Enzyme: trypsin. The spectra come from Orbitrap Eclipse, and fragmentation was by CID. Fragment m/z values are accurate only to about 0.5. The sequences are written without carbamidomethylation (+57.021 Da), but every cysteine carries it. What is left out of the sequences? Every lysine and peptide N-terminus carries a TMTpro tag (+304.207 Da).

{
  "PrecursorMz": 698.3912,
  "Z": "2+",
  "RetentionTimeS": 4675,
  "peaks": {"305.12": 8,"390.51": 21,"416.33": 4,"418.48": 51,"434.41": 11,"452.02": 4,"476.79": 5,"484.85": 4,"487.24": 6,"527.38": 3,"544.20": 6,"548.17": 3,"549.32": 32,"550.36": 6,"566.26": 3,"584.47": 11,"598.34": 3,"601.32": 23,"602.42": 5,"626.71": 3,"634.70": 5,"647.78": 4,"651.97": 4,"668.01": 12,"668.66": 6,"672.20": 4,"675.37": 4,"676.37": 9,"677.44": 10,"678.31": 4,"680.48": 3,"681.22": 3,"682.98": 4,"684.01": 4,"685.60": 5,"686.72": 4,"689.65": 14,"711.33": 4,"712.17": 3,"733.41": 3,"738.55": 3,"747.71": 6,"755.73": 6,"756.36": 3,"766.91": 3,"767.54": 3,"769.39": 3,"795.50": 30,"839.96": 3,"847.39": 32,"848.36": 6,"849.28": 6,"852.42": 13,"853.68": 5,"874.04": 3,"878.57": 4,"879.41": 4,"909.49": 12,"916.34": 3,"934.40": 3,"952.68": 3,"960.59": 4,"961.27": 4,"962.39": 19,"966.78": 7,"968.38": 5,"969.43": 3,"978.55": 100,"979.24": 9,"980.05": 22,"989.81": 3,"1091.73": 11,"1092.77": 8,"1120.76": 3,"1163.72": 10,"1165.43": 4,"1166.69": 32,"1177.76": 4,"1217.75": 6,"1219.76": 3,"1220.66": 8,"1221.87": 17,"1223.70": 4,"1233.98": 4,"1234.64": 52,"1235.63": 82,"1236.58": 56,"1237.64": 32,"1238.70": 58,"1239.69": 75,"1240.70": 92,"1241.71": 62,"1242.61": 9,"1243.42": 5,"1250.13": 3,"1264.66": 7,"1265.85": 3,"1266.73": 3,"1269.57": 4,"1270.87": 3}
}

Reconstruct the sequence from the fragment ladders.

Precursor m/z 698.3912, charge 2+, neutral mass 1394.768 Da.

y ladder, read from the C-terminal end, beginning with water plus a proton (19.018):
y(n) 487.24: +468.22 = an unresolved gap
y(n) 544.20: +56.96 = G
y(n) 601.32: +57.12 = G
y(n) 847.39: +246.07 = possibly D + M, or F + V, or M(+15.99) + V
y(n) 978.55: +131.16 = M
MH+ minus the last y ion: 417.23 = L/I with the terminal +304.21

Starting from a proton (1.007), the b series reads from the N-terminus:
b1 418.48: +417.47 = L/I with the terminal +304.21
b2 549.32: +130.84 = M
b4 795.50: +246.18 = possibly D + M, or F + V, or M(+15.99) + V
b5 852.42: +56.92 = G
b6 909.49: +57.07 = G
b8 1120.76: +211.27 = possibly N + P
b9 1221.87: +101.11 = T
From the end of the b ladder to the whole peptide (MH+, less water): 155.89 = R

The steps fix LM<246.18>GG<211.27>TR, where a mass stands for residues that they leave open. Each L may be isoleucine.

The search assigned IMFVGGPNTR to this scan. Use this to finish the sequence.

246.18 Da is FV, whose residues add up to 246.137.
211.27 Da is PN, whose residues add up to 211.096.
Total: 1394.766 Da calculated, 1394.768 Da from the precursor.

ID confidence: secure
Peaks accounted for: [(390.51, "a1+ or y3+"), (418.48, "b1+"), (487.24, "y4+"), (544.20, "y5+"), (549.32, "b2+"), (550.36, "b2+ 13C"), (601.32, "y6+"), (602.42, "y6+ 13C"), (689.65, "prec-H2O++"), (767.54, "a4+"), (795.50, "b4+"), (847.39, "y8+"), (848.36, "y8+ 13C"), (852.42, "b5+"), (909.49, "b6+"), (978.55, "y9+"), (1120.76, "b8+"), (1221.87, "b9+")]